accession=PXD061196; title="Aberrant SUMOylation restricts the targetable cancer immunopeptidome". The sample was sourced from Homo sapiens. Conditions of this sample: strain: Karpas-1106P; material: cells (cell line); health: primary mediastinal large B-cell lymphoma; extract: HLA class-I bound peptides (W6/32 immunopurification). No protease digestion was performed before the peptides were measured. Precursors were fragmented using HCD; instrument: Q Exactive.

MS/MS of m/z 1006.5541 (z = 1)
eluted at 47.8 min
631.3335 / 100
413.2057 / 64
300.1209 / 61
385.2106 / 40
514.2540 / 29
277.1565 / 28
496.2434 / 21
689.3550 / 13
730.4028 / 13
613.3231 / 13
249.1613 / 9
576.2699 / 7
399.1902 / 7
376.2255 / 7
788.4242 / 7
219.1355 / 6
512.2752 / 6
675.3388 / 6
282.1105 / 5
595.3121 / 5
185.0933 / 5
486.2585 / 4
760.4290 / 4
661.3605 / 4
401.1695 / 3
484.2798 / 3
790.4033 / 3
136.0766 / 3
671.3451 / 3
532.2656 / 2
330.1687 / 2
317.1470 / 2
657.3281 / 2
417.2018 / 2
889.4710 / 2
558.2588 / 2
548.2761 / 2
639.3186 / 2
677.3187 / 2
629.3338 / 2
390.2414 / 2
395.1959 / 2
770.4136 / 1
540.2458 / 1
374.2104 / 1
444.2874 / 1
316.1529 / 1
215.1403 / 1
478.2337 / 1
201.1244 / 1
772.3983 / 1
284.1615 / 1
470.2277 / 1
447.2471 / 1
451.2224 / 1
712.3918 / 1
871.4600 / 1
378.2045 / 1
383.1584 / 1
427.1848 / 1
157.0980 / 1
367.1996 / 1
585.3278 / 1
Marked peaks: y2 +TV = 219.1355 | y4 +DL = 447.2471 | y6 +PS = 631.3335 | y7 +V = 730.4028 | b2 +YL = 277.1565 | b3 +V = 376.2255 | b6 +PSD = 675.3388 | b7 +L = 788.4242 | b8 +T = 889.4710 | y2-H2O = 201.1244 | y6-H2O = 613.3231 | y7-H2O = 712.3918 | b6-H2O = 657.3281 | b7-H2O = 770.4136 | b8-H2O = 871.4600 | a2 = 249.1613 | a7 = 760.4290 | int. PSD-H2O = 282.1105 | int. VPS = 284.1615 | int. PSD = 300.1209 | int. SDL = 316.1529 | int. DLT = 330.1687 | int. VPSD = 399.1902 | int. PSDL = 413.2057 | int. SDLT = 417.2018 | int. PSDLT = 514.2540 | Imm-Y = 136.0766
Sequence: YLVPSDLTV, 50%; else YLVPSDITV, 50%
Mass alone cannot separate the I and L versions.